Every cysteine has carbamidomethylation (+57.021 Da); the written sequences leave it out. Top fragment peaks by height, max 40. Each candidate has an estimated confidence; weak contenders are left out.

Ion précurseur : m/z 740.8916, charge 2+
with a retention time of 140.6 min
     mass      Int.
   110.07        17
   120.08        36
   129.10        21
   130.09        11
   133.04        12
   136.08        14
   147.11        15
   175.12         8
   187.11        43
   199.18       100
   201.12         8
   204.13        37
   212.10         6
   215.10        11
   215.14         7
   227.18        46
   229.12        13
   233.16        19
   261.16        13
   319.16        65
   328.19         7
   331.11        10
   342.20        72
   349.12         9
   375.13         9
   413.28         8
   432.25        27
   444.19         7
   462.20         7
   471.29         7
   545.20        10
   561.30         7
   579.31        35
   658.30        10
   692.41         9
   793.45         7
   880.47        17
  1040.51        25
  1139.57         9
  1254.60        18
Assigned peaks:
  120.08 imm(F)
  129.10 y1-H2O
  130.09 y1-NH3
  133.04 imm(C(cam))
  147.11 y1
  187.11 y2-NH3
  199.18 a2
  201.12 int LD-CO
  204.13 y2
  215.10 int DV
  215.14 int TI
  227.18 b2
  229.12 int LD
  233.16 int IF-CO
  261.16 int IF
  319.16 y3
  328.19 int LDV
  331.11 int CST-H2O
  342.20 b3
  349.12 int CST
  375.13 int DVC
  432.25 y4
  462.20 int CSTI
  579.31 y5
  793.45 y7
  880.47 y8
  1040.51 y9
  1139.57 y10
  1254.60 y11
Top candidate: ILDVCSTIFLN[Deamidated]GK [near certain]
Modified residues: deamidation on N11
Chemical formula: C66H109N15O21S
Calculated monoisotopic mass: 1479.7643 Da
Share of listed intensity explained: 87%
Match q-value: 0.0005
Protein: Sodium/potassium-transporting ATPase subunit alpha (eat-6, Q27461)
Stretches of unproven order: T7-I8

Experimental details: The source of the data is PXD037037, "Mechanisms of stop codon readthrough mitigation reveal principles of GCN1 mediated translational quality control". The study covers Caenorhabditis elegans and Homo sapiens. Proteolysis: trypsin. Tandem mass spectra were obtained on Q Exactive HF by means of HCD fragmentation.